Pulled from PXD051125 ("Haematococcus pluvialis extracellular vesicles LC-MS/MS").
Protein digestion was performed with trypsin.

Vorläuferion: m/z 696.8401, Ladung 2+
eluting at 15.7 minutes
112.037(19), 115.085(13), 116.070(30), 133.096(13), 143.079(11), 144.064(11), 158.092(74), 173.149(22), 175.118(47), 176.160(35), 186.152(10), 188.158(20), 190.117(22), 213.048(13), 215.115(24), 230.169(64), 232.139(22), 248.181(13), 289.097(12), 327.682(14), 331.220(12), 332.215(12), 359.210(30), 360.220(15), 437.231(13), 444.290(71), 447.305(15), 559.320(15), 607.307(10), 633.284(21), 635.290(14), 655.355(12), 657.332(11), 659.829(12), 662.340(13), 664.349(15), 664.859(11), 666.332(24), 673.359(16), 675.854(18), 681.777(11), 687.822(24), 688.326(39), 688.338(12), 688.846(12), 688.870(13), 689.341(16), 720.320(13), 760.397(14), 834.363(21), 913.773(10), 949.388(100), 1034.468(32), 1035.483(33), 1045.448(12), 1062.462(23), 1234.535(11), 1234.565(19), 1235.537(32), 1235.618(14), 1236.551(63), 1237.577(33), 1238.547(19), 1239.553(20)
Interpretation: [TMT6plex]-EGC[Carbamidomethyl]GSNDLVGR
Estimated probability: 0.99
Modified residues: a TMT 6/10/11-plex tag on the N-terminus and carbamidomethylation on C3; Backbone bonds with an ion: 8 of 10; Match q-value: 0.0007; Observed mass: 1391.666 Da; Order taken from the database: G2-G4
Annotated peaks: y1-NH3 = 158.092, y1 = 175.118, y2-NH3 = 215.115, intact tag = 230.169, y2 = 232.139, a1 = 331.220, b1 = 359.210, y4 = 444.290, y5 = 559.320, b4 = 633.284, y6-H2O = 655.355, y6 = 673.359, precursor-H2O 2+ = 687.822, precursor-NH3 2+ = 688.326, b5 = 720.320, y7 = 760.397, b6 = 834.363, b7 = 949.388, y10 = 1034.468, b8-NH3 = 1045.448, b8 = 1062.462